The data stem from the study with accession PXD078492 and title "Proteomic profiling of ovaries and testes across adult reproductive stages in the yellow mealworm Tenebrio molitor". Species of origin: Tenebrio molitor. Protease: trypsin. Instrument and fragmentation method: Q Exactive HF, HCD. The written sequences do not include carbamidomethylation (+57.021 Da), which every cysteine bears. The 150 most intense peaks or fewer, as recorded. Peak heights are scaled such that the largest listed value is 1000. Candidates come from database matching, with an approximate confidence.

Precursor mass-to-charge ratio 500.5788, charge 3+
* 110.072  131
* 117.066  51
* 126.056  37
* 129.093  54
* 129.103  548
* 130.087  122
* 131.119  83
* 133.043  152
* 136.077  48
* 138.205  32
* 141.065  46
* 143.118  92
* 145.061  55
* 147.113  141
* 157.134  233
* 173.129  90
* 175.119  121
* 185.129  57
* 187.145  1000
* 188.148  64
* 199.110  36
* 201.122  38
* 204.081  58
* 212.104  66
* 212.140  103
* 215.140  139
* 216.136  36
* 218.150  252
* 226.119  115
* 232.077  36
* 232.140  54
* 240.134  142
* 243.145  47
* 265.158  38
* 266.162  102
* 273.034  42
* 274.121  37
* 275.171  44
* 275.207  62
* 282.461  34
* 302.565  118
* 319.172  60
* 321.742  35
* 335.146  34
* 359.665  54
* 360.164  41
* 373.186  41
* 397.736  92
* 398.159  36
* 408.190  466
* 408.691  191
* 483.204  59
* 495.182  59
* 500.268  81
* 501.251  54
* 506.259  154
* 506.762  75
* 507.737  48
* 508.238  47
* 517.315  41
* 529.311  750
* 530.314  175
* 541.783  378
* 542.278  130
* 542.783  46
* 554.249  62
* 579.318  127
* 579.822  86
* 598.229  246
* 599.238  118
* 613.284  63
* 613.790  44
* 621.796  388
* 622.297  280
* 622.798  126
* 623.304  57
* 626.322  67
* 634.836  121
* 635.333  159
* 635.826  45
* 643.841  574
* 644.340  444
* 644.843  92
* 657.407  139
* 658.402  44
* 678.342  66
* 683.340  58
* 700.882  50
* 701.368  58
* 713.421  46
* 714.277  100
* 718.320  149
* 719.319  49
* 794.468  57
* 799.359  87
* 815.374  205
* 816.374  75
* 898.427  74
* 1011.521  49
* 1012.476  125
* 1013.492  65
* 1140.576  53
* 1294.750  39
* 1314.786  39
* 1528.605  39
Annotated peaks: 175.119: y1 +R | 232.140: y2 +G | 319.172: y3 +S | 529.311: y5 +PI | 265.158: y5(2+) | 657.407: y6 +K | 794.468: y7 +H | 397.736: y7(2+) | 1011.521: y9 +GC | 506.259: y9(2+) | 541.783: y10(2+) +A | 621.796: y11(2+) +C | 678.342: y12(2+) +L | 145.061: b2 +GS | 613.284: y11-NH3(2+) | 240.134: b3-H2O | 117.066: a2 | 110.072: Imm-H | 133.043: Imm-C(cam) | 506.762: y9(2+) 13C | 530.314: y5 13C | 613.790: y11-NH3(2+) 13C | 622.297: y11(2+) 13C | 622.798: y11(2+) 13C2 | 623.304: y11(2+) 13C3
Candidates:
1. GSLCAGCHKPISGR	0.99
Modifications: only the fixed ones
Molecular formula: C60H102N22O19S2
Matched intensity: 29%
Backbone bonds with an ion: 10 of 13
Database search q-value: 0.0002
Species: Tenebrio molitor
Precursor neutral mass: 1498.715 Da